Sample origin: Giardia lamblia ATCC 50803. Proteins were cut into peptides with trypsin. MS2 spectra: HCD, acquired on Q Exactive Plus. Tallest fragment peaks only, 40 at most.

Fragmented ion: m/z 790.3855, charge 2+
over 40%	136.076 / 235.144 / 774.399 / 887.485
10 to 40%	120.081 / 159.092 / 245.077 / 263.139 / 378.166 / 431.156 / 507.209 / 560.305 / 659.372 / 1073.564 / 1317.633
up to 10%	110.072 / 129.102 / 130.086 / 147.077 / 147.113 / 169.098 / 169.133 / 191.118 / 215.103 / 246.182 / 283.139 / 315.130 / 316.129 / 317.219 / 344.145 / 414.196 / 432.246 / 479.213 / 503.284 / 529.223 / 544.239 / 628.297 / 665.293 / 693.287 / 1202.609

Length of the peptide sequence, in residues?
It has 14 residues.

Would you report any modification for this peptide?
Modifications to report: none.

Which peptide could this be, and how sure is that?
YVDEWIDVGADAVK
Conf.: high

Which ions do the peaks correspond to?
129.10: y1-H2O
130.09: y1-NH3
136.08: Y immonium
147.11: y1
159.09: W immonium
215.10: VD internal
235.14: a2
245.08: DE internal
246.18: y2
263.14: b2
315.13: GADA internal
316.13: EW internal
317.22: y3
344.15: VDE internal
378.17: b3
431.16: DEW internal
432.25: y4
479.21: a4
503.28: y5
507.21: b4
544.24: DEWI internal
560.31: y6
659.37: y7
665.29: a5
693.29: b5
774.40: y8
887.49: y9
1073.56: y10
1202.61: y11
1317.63: y12

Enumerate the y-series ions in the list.
y1, y2, y3, y4, y5, y6, y7, y8, y9, y10, y11 and y12.

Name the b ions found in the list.
b2, b3, b4 and b5.